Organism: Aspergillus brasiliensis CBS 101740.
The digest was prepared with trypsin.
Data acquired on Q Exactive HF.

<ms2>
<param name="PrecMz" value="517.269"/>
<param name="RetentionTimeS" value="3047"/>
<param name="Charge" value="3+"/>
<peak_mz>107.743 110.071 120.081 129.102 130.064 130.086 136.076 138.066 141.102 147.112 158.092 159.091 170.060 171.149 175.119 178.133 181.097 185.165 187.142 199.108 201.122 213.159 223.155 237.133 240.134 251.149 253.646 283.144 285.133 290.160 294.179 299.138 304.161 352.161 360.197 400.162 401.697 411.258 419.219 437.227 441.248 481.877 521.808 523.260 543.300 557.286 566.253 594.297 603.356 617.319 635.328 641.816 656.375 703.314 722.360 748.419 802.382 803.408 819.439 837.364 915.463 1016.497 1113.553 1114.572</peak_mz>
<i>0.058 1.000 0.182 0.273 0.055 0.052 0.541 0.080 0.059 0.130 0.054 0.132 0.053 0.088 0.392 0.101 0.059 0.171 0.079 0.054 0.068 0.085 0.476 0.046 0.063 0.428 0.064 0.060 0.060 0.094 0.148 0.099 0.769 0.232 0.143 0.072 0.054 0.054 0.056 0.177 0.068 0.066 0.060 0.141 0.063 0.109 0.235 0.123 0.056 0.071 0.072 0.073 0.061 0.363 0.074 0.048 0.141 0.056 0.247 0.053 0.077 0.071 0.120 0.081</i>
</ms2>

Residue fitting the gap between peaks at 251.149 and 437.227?
The gap comes to 186.078. The residue that fits is tryptophan (W), residue mass 186.079.

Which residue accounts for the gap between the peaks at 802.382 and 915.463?
Observed difference: 113.081. Matching residue: leucine or isoleucine (L/I). Residue mass: 113.084.

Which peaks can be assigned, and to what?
{"110.071": "imm(H)", "120.081": "imm(F)", "158.092": "y1-NH3+", "159.091": "imm(W)", "175.119": "y1+", "181.097": "int(PT-H2O)", "185.165": "int(LV-CO)", "199.108": "int(PT)", "213.159": "int(LV)", "223.155": "a2+", "237.133": "int(VH)", "251.149": "b2+", "285.133": "int(HF)", "304.161": "y2+", "352.161": "y5++", "400.162": "int(HFD)", "401.697": "y6++", "411.258": "int(PTLV)", "419.219": "b3-H2O+", "437.227": "b3+", "557.286": "y9++", "566.253": "y4+", "617.319": "b5-H2O+", "635.328": "b5+", "641.816": "y10-NH3++", "703.314": "y5+", "748.419": "b6+", "802.382": "y6+", "915.463": "y7+", "1113.553": "y9+"}

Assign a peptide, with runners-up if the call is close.
* HLWPTLVHFDER (99%)